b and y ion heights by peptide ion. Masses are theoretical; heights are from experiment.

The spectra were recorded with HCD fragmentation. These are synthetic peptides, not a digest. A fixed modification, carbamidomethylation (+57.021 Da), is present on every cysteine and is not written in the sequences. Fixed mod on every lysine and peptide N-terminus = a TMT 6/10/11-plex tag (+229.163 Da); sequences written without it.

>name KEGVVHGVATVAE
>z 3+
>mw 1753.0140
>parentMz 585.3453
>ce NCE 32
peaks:
148.060 : 0.38 "y1"; 219.098 : 0.48 "y2"; 358.739 : 0.05 "b2++"; 436.784 : 0.14 "b4++"; 486.318 : 0.57 "b5++"; 554.848 : 0.67 "b6++"; 583.358 : 1.00 "b7++"; 632.893 : 0.57 "b8++";
668.411 : 0.48 "b9++"; 718.935 : 0.24 "b10++"; 971.629 : 0.10 "b5"

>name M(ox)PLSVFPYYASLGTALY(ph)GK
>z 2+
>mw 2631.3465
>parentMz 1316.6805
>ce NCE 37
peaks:
376.276 : 0.44 "y1"; 377.206 : 1.00 "b1"; 433.297 : 0.74 "y2"; 474.258 : 0.04 "b2"; 587.342 : 0.20 "b3"; 674.374 : 0.38 "b4"; 676.327 : 0.65 "y3"; 773.443 : 0.40 "b5";
789.411 : 0.48 "y4"; 860.448 : 0.53 "y5"; 920.511 : 0.43 "b6"; 961.496 : 0.26 "y6"; 1018.517 : 0.71 "y7"; 1131.601 : 0.21 "y8"; 1218.633 : 0.38 "y9"; 1289.670 : 0.25 "y10";
1452.734 : 0.18 "y11"; 1614.844 : 0.12 "b12"; 1615.797 : 0.12 "y12"; 1712.850 : 0.41 "y13"; 1859.918 : 0.11 "y14"

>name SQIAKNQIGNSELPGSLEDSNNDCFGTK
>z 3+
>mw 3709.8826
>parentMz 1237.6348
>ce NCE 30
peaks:
317.202 : 0.03 "b1"; 376.276 : 0.11 "y1"; 445.261 : 0.06 "b2"; 477.323 : 0.04 "y2"; 534.345 : 0.13 "y3"; 550.845 : 0.03 "b6++"; 558.345 : 0.06 "b3"; 614.874 : 0.12 "b7++";
629.382 : 0.04 "b4"; 671.416 : 0.18 "b8++"; 681.413 : 0.08 "y4"; 699.927 : 0.04 "b9++"; 756.949 : 0.11 "b10++"; 800.465 : 0.09 "b11++"; 841.444 : 0.18 "y5"; 864.986 : 0.66 "b12++";
921.528 : 1.00 "b13++"; 935.428 : 0.43 "y15++"; 970.054 : 0.03 "b14++"; 986.640 : 0.04 "b5"; 991.970 : 0.08 "y16++"; 998.565 : 0.04 "b15++"; 1042.081 : 0.07 "b16++"; 1070.514 : 0.09 "y7";
1098.623 : 0.07 "b17++"; 1163.144 : 0.13 "b18++"; 1185.539 : 0.03 "y20++"; 1220.658 : 0.23 "b19++"; 1264.174 : 0.04 "b20++"; 1271.589 : 0.21 "y9"; 1341.825 : 0.08 "b8"; 1378.217 : 0.04 "b22++";
1386.616 : 0.10 "y10"; 1435.730 : 0.03 "b23++"; 1512.890 : 0.04 "b10"; 1515.658 : 0.07 "y11"; 1728.964 : 0.05 "b12"; 1842.049 : 0.09 "b13"; 1869.849 : 0.14 "y15"

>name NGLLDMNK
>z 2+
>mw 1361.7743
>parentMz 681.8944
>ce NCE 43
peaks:
344.213 : 0.52 "b1"; 376.276 : 0.54 "y1"; 401.235 : 0.72 "b2"; 490.319 : 0.34 "y2"; 514.319 : 0.83 "b3"; 621.359 : 0.81 "y3"; 627.403 : 0.23 "b4"; 736.386 : 0.42 "y4";
742.430 : 1.00 "b5"; 849.470 : 0.24 "y5"; 987.513 : 0.14 "b7"; 1019.576 : 0.19 "y7"

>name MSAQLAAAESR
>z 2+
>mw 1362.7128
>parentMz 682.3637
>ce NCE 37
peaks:
175.119 : 0.55 "y1"; 262.151 : 0.75 "y2"; 361.211 : 0.44 "b1"; 391.194 : 0.06 "y3"; 448.243 : 0.30 "b2"; 462.231 : 0.10 "y4"; 519.280 : 0.32 "b3"; 533.268 : 0.15 "y5";
604.305 : 0.25 "y6"; 647.338 : 1.00 "b4"; 717.389 : 0.21 "y7"; 760.422 : 0.54 "b5"; 831.460 : 0.52 "b6"; 845.448 : 0.16 "y8"; 902.497 : 0.36 "b7"; 916.485 : 0.26 "y9";
973.534 : 0.23 "b8"; 1003.517 : 0.64 "y10"; 1102.576 : 0.18 "b9"

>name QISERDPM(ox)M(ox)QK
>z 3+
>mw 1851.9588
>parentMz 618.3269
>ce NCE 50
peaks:
358.229 : 1.00 "b1"; 376.276 : 0.48 "y1"; 422.248 : 0.22 "b5++"; 471.313 : 0.48 "b2"; 479.761 : 0.36 "b6++"; 504.334 : 0.28 "y2"; 528.288 : 0.04 "b7++"; 558.345 : 0.36 "b3";
687.387 : 0.33 "b4"; 843.489 : 0.04 "b5"; 958.516 : 0.05 "b6"; 1010.485 : 0.07 "y6"

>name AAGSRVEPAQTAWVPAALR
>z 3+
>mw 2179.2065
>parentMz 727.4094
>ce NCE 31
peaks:
175.119 : 0.70 "y1"; 264.169 : 0.05 "y5++"; 288.203 : 0.05 "y2"; 301.207 : 0.13 "b1"; 313.703 : 0.01 "y6++"; 336.703 : 0.25 "b5++"; 359.240 : 0.05 "y3"; 372.244 : 0.11 "b2";
386.237 : 0.03 "b6++"; 429.266 : 0.06 "b3"; 430.277 : 0.06 "y4"; 450.759 : 0.55 "b7++"; 499.285 : 0.04 "b8++"; 516.298 : 0.06 "b4"; 527.330 : 0.69 "y5"; 534.804 : 0.11 "b9++";
598.833 : 0.26 "b10++"; 626.398 : 0.33 "y6"; 640.859 : 0.09 "y12++"; 649.357 : 0.38 "b11++"; 672.399 : 0.02 "b5"; 684.875 : 1.00 "b12++"

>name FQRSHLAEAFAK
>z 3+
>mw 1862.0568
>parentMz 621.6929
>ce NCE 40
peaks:
331.203 : 0.10 "b3++"; 374.719 : 0.09 "b4++"; 376.276 : 1.00 "y1"; 377.239 : 0.15 "b1"; 443.248 : 0.51 "b5++"; 447.313 : 0.80 "y2"; 499.790 : 0.36 "b6++"; 505.297 : 0.16 "b2";
535.309 : 0.40 "b7++"; 594.381 : 0.58 "y3"; 599.830 : 0.94 "b8++"; 635.349 : 0.39 "b9++"; 661.398 : 0.13 "b3"; 665.418 : 0.57 "y4"; 708.883 : 0.24 "b10++"; 744.401 : 0.10 "b11++";
748.430 : 0.08 "b4"; 794.461 : 0.44 "y5"; 865.498 : 0.55 "y6"; 885.489 : 0.14 "b5"; 978.582 : 0.18 "y7"; 1069.610 : 0.10 "b7"; 1198.653 : 0.17 "b8"

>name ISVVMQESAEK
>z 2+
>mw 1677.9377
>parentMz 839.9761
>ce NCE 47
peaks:
343.254 : 0.59 "b1"; 376.276 : 0.25 "y1"; 430.286 : 1.00 "b2"; 505.318 : 0.07 "y2"; 529.355 : 0.38 "b3"; 576.355 : 0.04 "y3"; 628.423 : 0.21 "b4"; 663.387 : 0.05 "y4";
759.464 : 0.05 "b5"; 792.430 : 0.01 "y5"; 887.522 : 0.02 "b6"

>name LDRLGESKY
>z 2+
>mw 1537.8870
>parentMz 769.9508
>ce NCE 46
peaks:
343.254 : 0.35 "b1"; 458.281 : 1.00 "b2"; 539.339 : 0.14 "y2"; 541.314 : 0.11 "y7++"; 614.382 : 0.25 "b3"; 626.371 : 0.25 "y3"; 727.466 : 0.03 "b4"; 755.414 : 0.09 "y4";
784.488 : 0.06 "b5"; 812.435 : 0.24 "y5"; 913.530 : 0.25 "b6"; 925.519 : 0.29 "y6"; 1000.562 : 0.18 "b7"; 1081.620 : 0.05 "y7"

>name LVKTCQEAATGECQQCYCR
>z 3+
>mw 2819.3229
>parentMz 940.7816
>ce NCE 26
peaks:
175.119 : 0.31 "y1"; 335.150 : 0.12 "y2"; 343.254 : 0.35 "b1"; 400.294 : 0.16 "b3++"; 442.323 : 0.19 "b2"; 450.818 : 0.10 "b4++"; 498.213 : 0.12 "y3"; 530.833 : 0.20 "b5++";
594.862 : 0.28 "b6++"; 658.244 : 0.20 "y4"; 659.384 : 1.00 "b7++"; 694.902 : 0.75 "b8++"; 730.421 : 0.49 "b9++"; 780.945 : 0.36 "b10++"; 786.302 : 0.13 "y5"; 799.581 : 0.05 "b3";
809.455 : 0.09 "b11++"; 873.977 : 0.30 "b12++"; 914.361 : 0.13 "y6"; 953.992 : 0.10 "b13++"; 1018.021 : 0.07 "b14++"; 1074.391 : 0.29 "y7"; 1082.051 : 0.10 "b15++"; 1190.011 : 0.06 "y17++";
1203.434 : 0.11 "y8"; 1239.545 : 0.15 "y18++"; 1260.455 : 0.41 "y9"; 1317.760 : 0.07 "b7"; 1361.503 : 0.43 "y10"; 1432.540 : 0.36 "y11"; 1459.834 : 0.08 "b9"; 1503.577 : 0.24 "y12";
1632.620 : 0.09 "y13"

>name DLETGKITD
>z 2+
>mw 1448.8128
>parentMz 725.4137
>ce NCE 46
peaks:
235.092 : 0.02 "y2"; 345.197 : 1.00 "b1"; 458.281 : 0.31 "b2"; 551.829 : 0.11 "b6++"; 587.324 : 0.54 "b3"; 608.371 : 0.02 "b7++"; 688.371 : 0.18 "b4"; 705.434 : 0.05 "y4";
745.393 : 0.17 "b5"; 863.504 : 0.07 "y6"; 992.546 : 0.03 "y7"; 1105.630 : 0.04 "y8"

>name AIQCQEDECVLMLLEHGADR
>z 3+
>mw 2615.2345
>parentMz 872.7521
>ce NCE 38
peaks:
175.119 : 0.68 "y1"; 278.135 : 0.16 "y5++"; 290.146 : 0.04 "y2"; 301.207 : 0.37 "b1"; 414.291 : 0.56 "b2"; 418.204 : 0.36 "y4"; 455.741 : 0.08 "y8++"; 542.350 : 1.00 "b3";
555.263 : 0.68 "y5"; 684.306 : 0.38 "y6"; 702.381 : 0.39 "b4"; 797.390 : 0.58 "y7"; 830.439 : 0.41 "b5"; 910.474 : 0.50 "y8"; 959.482 : 0.40 "b6"; 1041.515 : 0.51 "y9";
1074.509 : 0.28 "b7"; 1154.599 : 0.44 "y10"; 1203.551 : 0.25 "b8"; 1253.667 : 0.08 "y11"; 1363.582 : 0.16 "b9"

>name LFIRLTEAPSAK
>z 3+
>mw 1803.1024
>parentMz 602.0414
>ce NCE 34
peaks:
316.202 : 0.45 "y4++"; 343.254 : 0.14 "b1"; 351.721 : 0.06 "y5++"; 376.276 : 0.14 "y1"; 380.258 : 0.22 "b4++"; 436.800 : 0.03 "b5++"; 447.313 : 0.14 "y2"; 487.323 : 0.06 "b6++";
490.323 : 0.10 "b2"; 534.345 : 0.27 "y3"; 551.845 : 0.72 "b7++"; 587.363 : 1.00 "b8++"; 603.407 : 0.09 "b3"; 631.398 : 0.93 "y4"; 635.890 : 0.06 "b9++"; 657.901 : 0.07 "y10++";
679.406 : 0.09 "b10++"; 702.435 : 0.34 "y5"; 714.924 : 0.07 "b11++"; 731.435 : 0.24 "y11++"; 831.477 : 0.04 "y6"; 932.525 : 0.05 "y7"; 1045.609 : 0.04 "y8"; 1102.682 : 0.04 "b7";
1173.719 : 0.03 "b8"